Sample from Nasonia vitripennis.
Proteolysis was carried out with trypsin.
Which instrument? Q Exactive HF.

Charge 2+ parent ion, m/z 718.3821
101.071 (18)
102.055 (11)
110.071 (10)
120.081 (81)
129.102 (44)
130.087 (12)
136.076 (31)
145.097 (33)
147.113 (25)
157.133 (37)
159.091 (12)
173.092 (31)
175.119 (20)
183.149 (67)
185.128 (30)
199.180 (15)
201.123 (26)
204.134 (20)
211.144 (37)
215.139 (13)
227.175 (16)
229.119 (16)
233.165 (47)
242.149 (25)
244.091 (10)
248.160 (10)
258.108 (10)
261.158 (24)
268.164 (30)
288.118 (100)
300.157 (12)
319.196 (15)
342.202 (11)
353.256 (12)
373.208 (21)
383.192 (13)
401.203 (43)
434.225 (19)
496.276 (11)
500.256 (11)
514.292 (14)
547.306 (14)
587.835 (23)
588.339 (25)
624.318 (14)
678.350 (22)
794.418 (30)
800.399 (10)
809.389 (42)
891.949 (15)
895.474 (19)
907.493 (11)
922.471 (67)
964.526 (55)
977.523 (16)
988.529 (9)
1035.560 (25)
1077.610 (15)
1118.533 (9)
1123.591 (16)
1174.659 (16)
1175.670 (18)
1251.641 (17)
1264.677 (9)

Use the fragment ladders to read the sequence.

A precursor at m/z 718.3821 with charge 2+ means a neutral mass of 1434.750 Da.

y ions read from the C-terminal end; the starting point is water plus a proton (19.018):
y1 147.113: +128.095 = K
y2 248.160: +101.047 = T
y3 319.196: +71.036 = A
y4 434.225: +115.029 = D
y5 547.306: +113.081 = L/I
y6 678.350: +131.044 = M
y7 809.389: +131.039 = M
y8 922.471: +113.082 = L/I
y9 1035.560: +113.089 = L/I
Interval from the last y ion to the full peptide (MH+): 400.20 = an unassigned stretch

b series (read from the N-terminus; start 1.007, a proton):
b2 173.092: +172.085 = maybe A + T; order not shown
b3 288.118: +115.026 = D
b4 401.203: +113.085 = L/I
b5 514.292: +113.089 = L/I

These steps get as far as <gap 172.085>DLLLMMLDATK, leaving the gaps open. Leu and Ile weigh the same, so both are written L.

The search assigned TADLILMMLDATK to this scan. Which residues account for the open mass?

Gap 172.085 -> TA (172.085)
The peptide's calculated mass is 1434.746 Da.

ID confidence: 0.99
Peak assignments: 129.10 -> y1-H2O, 130.09 -> y1-NH3, 145.10 -> a2, 147.11 -> y1, 173.09 -> b2, 248.16 -> y2, 288.12 -> b3, 300.16 -> int(ADL), 319.20 -> y3, 342.20 -> int(DLI), 373.21 -> a4, 383.19 -> b4-H2O, 401.20 -> b4, 434.23 -> y4, 496.28 -> b5-H2O, 514.29 -> b5, 547.31 -> y5, 678.35 -> y6, 809.39 -> y7, 922.47 -> y8, 1035.56 -> y9
Another precursor seems to contribute: FLPLGLGLC[+57.0215]FLGK, 2+, precursor 717.91. Ions: 204.13 -> y2, 261.16 -> b2, 624.32 -> y5, 794.42 -> y7, 964.53 -> y9, 1077.61 -> y10, 1174.66 -> y11